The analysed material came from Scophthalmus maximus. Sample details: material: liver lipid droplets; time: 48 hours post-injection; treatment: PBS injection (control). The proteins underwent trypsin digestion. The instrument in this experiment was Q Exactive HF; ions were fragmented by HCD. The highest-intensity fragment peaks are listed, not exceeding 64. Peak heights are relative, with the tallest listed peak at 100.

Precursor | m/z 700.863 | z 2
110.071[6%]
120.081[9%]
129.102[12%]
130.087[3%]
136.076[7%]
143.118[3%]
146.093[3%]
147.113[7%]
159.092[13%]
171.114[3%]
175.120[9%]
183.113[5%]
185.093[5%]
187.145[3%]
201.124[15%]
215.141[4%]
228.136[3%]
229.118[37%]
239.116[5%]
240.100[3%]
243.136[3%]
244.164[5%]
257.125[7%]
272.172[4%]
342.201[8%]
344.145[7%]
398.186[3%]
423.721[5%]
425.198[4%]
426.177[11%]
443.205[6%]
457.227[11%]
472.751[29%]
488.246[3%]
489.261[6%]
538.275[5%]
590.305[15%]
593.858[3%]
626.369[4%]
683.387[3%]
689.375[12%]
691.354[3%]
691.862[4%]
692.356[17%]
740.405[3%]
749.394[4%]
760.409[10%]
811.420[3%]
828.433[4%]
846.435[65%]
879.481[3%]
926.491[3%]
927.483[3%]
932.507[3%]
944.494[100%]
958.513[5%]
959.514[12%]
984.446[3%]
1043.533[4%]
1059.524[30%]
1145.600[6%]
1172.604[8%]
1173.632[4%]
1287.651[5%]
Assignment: LDIDPSAVTWQR
How sure: near certain
Modifications: none
Molecular formula: C62H97N17O20
Monoisotopic mass: 1399.7096 Da
Intensity explained: 57%
Cleavages seen: 8 of 11
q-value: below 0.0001
Measured neutral mass: 1399.711 Da
Residues the ladder does not order: L1-D2, P5-S6, W10-Q11
Annotation:
175.120,y1
489.261,y3
590.305,y4
689.375,y5
760.409,y6
944.494,y8
472.751,y8²⁺
1059.524,y9
1172.604,y10
229.118,b2
342.201,b3
457.227,b4
811.420,b8
926.491,y8-H2O
201.124,a2
691.862,parent-H2O²⁺
692.356,parent-NH3²⁺
143.118,internal AV-CO
171.114,internal AV
185.093,internal PS
344.145,internal DID
159.092,W immonium